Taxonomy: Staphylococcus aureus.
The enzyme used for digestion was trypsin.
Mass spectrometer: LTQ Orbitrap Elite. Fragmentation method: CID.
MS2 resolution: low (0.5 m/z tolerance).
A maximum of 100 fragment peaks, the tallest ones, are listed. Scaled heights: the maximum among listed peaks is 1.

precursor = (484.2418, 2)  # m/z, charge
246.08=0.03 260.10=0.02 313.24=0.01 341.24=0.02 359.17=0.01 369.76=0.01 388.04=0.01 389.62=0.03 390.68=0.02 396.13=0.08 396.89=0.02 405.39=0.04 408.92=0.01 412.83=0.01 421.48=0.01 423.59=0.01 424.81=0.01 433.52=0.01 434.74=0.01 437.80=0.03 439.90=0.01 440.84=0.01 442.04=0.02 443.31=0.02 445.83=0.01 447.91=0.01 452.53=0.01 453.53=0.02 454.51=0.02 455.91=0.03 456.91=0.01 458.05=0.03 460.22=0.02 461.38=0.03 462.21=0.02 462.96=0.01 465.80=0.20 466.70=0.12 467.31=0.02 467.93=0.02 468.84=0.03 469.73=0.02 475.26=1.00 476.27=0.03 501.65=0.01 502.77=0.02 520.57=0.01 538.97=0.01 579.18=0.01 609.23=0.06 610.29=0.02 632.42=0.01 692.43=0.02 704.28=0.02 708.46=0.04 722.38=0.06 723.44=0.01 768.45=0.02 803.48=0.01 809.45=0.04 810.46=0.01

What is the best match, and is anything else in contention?
TGTVTM(+15.99)DVK, 0.99

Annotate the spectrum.
246.08	y2
341.24	b4-H2O
396.13	y7-H2O^2
405.39	y7^2
475.26	prec-H2O^2
609.23	y5
610.29	y5 iso1
704.28	b7-H2O
708.46	y6
722.38	b7
723.44	b7 iso1
809.45	y7
810.46	y7 iso1

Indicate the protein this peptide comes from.
Large ribosomal subunit protein uL1 (rplA, P66091), residues 142 to 150.

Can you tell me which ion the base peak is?
m/z 475.26 is labelled prec-H2O^2, which refers to the whole peptide after loss of water.

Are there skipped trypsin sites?
No, none.

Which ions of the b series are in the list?
b7.